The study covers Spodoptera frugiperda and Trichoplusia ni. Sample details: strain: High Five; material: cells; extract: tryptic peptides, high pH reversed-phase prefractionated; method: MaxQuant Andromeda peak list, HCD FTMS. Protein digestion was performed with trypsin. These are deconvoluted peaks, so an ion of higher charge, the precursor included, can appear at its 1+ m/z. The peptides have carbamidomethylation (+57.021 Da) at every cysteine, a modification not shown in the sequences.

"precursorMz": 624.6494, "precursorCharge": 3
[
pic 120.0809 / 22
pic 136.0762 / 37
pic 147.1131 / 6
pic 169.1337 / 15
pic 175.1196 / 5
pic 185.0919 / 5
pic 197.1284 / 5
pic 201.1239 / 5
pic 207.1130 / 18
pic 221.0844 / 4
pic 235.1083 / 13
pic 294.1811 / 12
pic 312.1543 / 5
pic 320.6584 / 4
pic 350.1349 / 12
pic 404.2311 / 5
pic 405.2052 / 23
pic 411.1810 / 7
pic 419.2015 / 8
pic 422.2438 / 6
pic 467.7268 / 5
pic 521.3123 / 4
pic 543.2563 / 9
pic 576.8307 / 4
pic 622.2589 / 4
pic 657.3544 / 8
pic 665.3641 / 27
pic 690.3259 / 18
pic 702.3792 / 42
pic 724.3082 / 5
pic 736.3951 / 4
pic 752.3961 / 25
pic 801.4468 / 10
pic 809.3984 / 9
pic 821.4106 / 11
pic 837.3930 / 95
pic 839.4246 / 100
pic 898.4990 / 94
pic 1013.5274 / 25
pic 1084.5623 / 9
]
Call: LEYHFFPVSSGSVQFK (prob. 0.99)
PTMs: none | Monoisotopic mass: 1870.9254 Da | Bonds covered: 11 of 15 | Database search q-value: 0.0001 | Protein match: Uncharacterized protein LOC113496986 isoform X1 (LOC113496986, A0A7E5VV43) | Species: Trichoplusia ni | Residues the ladder does not order: L1-H4, G11-S12
Fragment annotation:
[
pic 120.0809 / 22 "F immonium"
pic 136.0762 / 37 "Y immonium"
pic 147.1131 / 6 "y1"
pic 169.1337 / 15 "internal PV-CO"
pic 175.1196 / 5 "none"
pic 185.0919 / 5 "none"
pic 197.1284 / 5 "internal PV"
pic 201.1239 / 5 "none"
pic 207.1130 / 18 "none"
pic 221.0844 / 4 "none"
pic 235.1083 / 13 "none"
pic 294.1811 / 12 "y2"
pic 312.1543 / 5 "none"
pic 320.6584 / 4 "none"
pic 350.1349 / 12 "none"
pic 404.2311 / 5 "y3-H2O"
pic 405.2052 / 23 "none"
pic 411.1810 / 7 "none"
pic 419.2015 / 8 "b6²⁺"
pic 422.2438 / 6 "y3"
pic 467.7268 / 5 "b7²⁺"
pic 521.3123 / 4 "y4"
pic 543.2563 / 9 "b4"
pic 576.8307 / 4 "none"
pic 622.2589 / 4 "none"
pic 657.3544 / 8 "none"
pic 665.3641 / 27 "y6"
pic 690.3259 / 18 "b5"
pic 702.3792 / 42 "none"
pic 724.3082 / 5 "none"
pic 736.3951 / 4 "none"
pic 752.3961 / 25 "y7"
pic 801.4468 / 10 "none"
pic 809.3984 / 9 "a6"
pic 821.4106 / 11 "y8-H2O"
pic 837.3930 / 95 "b6"
pic 839.4246 / 100 "y8"
pic 898.4990 / 94 "none"
pic 1013.5274 / 25 "none"
pic 1084.5623 / 9 "none"
]